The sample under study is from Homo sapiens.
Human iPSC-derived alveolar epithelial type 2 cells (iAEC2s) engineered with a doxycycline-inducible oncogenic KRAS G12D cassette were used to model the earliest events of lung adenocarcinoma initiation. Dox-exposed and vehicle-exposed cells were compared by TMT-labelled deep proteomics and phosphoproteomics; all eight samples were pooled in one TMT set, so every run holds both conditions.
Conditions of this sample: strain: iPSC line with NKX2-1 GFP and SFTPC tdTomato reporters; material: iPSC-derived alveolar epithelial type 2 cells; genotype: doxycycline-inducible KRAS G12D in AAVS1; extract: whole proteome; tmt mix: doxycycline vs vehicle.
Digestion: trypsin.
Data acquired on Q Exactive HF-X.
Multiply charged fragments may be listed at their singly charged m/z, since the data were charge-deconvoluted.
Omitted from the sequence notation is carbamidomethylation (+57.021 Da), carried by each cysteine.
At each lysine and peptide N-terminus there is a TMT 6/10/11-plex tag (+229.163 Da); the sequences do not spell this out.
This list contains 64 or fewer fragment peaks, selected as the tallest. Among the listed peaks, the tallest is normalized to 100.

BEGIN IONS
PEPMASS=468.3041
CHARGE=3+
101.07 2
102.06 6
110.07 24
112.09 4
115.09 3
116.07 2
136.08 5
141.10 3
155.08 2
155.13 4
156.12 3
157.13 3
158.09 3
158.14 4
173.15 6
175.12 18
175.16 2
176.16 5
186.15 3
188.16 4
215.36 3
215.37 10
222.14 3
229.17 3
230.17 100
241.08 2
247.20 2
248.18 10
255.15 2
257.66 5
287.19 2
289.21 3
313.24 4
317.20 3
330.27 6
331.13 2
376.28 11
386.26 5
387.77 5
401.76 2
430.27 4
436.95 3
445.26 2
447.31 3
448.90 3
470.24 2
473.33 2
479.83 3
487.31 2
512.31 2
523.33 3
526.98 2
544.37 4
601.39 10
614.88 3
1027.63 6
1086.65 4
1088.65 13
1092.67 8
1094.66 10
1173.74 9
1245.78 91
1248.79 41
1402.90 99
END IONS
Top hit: SQKGPAK
Confidence in the match: high, 90%
Formula: C54[13C]12H114N13[15N]3O16; Precursor mass error: -0.5 ppm; Intensity explained: 41%; Cleavages seen: 6 of 6; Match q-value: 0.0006; Source protein: Protein RRP5 homolog (PDCD11, Q14690); Location: 47-53; Protein's organism: Homo sapiens; Neutral mass: 1401.890 Da; Residues whose order the peaks leave open: none
Labelled peaks: 230.17 cleaved tag, 1402.90 prec, 376.28 y(1), 601.39 y(4), 1027.63 b(6), 544.37 y(3), 430.27 b(4)(2+), 317.20 b(1), 479.83 y(5)(2+), 289.21 a(1), 447.31 y(2), 101.07 Imm-Q, 445.26 b(2), 401.76 b(3)(2+)